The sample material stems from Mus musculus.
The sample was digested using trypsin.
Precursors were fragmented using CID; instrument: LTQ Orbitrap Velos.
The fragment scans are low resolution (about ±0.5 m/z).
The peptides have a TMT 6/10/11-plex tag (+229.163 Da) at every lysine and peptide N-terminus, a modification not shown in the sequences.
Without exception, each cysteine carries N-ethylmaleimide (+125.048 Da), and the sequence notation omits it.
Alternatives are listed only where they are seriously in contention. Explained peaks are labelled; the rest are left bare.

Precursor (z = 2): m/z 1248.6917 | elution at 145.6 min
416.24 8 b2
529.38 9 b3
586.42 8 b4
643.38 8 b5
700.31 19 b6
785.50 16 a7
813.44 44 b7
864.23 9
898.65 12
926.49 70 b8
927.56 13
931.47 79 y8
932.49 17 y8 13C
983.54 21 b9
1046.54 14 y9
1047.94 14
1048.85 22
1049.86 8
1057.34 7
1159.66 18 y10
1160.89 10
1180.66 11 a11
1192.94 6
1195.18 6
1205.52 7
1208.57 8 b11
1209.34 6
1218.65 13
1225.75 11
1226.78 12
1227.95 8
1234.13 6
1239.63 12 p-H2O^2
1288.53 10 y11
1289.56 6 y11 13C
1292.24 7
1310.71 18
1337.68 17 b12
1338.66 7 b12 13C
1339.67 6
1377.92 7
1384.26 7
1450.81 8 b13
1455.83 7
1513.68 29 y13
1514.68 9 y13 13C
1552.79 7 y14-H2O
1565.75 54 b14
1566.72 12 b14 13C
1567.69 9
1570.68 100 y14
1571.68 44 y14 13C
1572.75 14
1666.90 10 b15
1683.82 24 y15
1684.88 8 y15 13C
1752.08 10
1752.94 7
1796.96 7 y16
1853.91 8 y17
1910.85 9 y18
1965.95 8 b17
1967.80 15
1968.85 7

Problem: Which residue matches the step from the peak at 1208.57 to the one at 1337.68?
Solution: The gap amounts to 129.11; the matching residue is glutamate (E) at residue mass 129.04.

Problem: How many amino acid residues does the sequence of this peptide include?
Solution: Length: 22 residues.

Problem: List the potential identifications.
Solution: EGLGGGLIGPQELDTWLVGTVR
How sure: almost certain, 99%